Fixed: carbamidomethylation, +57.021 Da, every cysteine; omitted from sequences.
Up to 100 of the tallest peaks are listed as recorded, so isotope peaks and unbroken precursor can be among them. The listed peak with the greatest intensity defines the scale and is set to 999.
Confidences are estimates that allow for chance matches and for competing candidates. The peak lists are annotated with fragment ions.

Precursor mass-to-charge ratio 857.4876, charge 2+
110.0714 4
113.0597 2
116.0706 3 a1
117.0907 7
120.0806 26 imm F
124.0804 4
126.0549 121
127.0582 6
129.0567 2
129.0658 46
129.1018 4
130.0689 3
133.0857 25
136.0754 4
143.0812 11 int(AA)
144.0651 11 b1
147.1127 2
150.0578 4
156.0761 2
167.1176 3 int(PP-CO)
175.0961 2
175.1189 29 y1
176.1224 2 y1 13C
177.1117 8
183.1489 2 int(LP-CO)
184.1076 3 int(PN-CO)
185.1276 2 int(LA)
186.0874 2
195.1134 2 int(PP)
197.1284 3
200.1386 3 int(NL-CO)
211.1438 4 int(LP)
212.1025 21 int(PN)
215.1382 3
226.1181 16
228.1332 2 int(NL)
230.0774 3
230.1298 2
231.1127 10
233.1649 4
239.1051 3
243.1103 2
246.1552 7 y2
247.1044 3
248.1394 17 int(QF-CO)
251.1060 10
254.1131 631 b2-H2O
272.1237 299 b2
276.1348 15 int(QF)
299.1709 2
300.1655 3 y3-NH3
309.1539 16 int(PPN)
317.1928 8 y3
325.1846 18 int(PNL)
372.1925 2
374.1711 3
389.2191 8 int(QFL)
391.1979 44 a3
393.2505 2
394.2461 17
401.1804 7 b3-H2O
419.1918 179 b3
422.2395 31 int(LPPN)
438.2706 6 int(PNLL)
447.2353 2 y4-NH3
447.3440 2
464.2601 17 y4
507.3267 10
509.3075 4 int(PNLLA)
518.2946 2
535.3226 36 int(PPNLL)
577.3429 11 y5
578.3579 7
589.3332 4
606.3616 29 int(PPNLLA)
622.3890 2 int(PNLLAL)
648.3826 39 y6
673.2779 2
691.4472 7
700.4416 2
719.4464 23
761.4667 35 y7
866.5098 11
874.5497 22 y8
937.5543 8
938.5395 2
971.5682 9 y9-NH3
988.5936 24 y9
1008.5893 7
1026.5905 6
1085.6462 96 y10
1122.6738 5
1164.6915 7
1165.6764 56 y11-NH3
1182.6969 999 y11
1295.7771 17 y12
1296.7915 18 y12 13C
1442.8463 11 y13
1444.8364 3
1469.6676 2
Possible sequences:
1. [Acetyl]-TQFLPPNLLALFAAR 99%
Mods: acetylation on the N-terminus | Formula: C82H128N20O20 | Backbone bonds with an ion: 14 of 14 | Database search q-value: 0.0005 | Precursor neutral mass: 1712.961 Da | Residues whose order the peaks leave open: none

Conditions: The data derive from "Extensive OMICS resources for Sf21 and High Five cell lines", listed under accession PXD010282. Species in the dataset: Spodoptera frugiperda and Trichoplusia ni. Sample details: strain: Sf21; material: cells; extract: tryptic peptides, high pH reversed-phase prefractionated; method: MaxQuant Andromeda peak list, HCD FTMS. The digestion used trypsin. The software merged each recognised isotope cluster into one peak at charge 1.